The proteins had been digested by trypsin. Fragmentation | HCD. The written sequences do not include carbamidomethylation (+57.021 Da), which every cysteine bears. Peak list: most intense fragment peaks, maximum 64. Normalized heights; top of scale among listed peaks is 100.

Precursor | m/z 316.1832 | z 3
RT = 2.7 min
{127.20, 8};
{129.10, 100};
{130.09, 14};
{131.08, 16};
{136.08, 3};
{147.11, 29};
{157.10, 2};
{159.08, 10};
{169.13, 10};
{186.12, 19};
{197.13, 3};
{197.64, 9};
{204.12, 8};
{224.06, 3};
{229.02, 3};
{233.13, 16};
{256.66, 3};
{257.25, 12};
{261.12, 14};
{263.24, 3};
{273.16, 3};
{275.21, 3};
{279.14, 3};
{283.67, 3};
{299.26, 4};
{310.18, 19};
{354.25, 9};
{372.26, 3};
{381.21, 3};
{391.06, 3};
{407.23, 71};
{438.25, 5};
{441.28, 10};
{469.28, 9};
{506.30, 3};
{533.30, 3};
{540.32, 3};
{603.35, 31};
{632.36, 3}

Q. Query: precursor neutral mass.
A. 945.528 Da. Working: subtract the proton mass 1.00728 from the m/z, then multiply by 3.

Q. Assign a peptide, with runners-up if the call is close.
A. ASGKPVPYK
Probability correct: 99%
Next best: nothing close

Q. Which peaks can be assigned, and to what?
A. y1-H2O 129.10 | y3 407.23 | y5 603.35 | y1 147.11 | internal GK 186.12 | y2 310.18 | a2 131.08 | internal PY-CO 233.13 | internal PY 261.12 | y1-NH3 130.09 | b2 159.08 | internal PV-CO 169.13 | y3(2+) 204.12 | y8(2+) 438.25 | immonium Y 136.08 | internal PV 197.13 | internal SGK 273.16 | y4 506.30 | b6 540.32